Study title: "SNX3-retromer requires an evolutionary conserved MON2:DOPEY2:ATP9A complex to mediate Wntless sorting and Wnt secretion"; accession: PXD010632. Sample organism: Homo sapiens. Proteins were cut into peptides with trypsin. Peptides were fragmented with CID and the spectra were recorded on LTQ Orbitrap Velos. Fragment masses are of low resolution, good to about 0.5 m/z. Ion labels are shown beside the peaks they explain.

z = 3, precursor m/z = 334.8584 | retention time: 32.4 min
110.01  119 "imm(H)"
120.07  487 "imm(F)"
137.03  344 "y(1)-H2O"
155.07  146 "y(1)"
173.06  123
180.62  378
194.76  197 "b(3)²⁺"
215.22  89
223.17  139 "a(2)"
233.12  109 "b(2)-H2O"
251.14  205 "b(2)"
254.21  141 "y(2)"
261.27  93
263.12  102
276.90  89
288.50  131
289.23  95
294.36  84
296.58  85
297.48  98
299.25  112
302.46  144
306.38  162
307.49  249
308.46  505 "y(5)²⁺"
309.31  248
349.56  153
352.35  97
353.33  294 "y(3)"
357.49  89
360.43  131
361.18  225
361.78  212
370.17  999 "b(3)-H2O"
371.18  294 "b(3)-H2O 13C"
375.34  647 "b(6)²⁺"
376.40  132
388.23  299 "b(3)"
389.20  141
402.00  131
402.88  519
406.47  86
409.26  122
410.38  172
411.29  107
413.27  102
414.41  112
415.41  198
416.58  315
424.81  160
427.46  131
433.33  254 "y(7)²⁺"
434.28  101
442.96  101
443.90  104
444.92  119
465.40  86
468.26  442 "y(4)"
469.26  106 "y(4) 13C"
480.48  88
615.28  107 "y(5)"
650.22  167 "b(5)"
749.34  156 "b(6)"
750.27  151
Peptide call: HIHFDVVK(+8.01) (prob. 99%)
Formula: C41[13C]6H71N11[15N]2O11
Calculated mass: 1001.5538 Da
Error: -0.4 ppm
Intensity explained: 49%
Cleavages seen: 7 of 7
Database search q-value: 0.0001
Protein: Protein pelota homolog (PELO, Q9BRX2)
Location: 196-203
Taxon: Homo sapiens